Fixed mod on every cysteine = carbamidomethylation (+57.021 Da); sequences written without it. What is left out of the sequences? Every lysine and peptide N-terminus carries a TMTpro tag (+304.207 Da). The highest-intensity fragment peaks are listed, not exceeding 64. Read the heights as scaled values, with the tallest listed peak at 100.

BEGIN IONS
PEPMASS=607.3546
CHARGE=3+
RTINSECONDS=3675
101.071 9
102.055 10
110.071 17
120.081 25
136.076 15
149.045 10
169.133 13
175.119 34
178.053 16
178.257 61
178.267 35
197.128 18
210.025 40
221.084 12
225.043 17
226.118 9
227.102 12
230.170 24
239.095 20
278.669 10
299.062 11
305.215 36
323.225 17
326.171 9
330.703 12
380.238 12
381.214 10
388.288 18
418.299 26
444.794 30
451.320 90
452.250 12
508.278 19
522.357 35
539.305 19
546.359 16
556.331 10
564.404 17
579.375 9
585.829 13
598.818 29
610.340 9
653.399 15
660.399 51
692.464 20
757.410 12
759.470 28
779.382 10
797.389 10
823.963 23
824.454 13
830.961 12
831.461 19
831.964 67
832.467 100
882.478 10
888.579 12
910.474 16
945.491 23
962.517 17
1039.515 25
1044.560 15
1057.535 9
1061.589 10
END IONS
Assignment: IQNVVTSFAPQRR
Probability: 0.99
Other candidates: nothing close
Molecular formula: C74[13C]7H135N23[15N]2O22 | Calculated monoisotopic mass: 1819.0389 Da | Share of listed intensity explained: 25% | Bond coverage: 7 of 12 | Precursor neutral mass: 1819.042 Da | Order not shown by the fragments: T6-A9, P10-R12
Peak annotations: Q immonium (101.07), F immonium (120.08), y1 (175.12), y4²⁺ (278.67), intact tag (305.22), b1 (418.30), y4-NH3 (539.31), b2 (546.36), y4 (556.33), y5-NH3 (610.34), b3 (660.40), y6-NH3 (757.41), b4 (759.47), y8-NH3 (945.49), y8 (962.52), y9-NH3 (1044.56), y9 (1061.59)

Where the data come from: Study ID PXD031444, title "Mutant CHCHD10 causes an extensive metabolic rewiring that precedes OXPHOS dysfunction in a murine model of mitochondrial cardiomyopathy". Material from Mus musculus was analysed. The sample: material: heart. Digest: trypsin. Spectra were acquired by HCD fragmentation; the instrument was Orbitrap Fusion Lumos.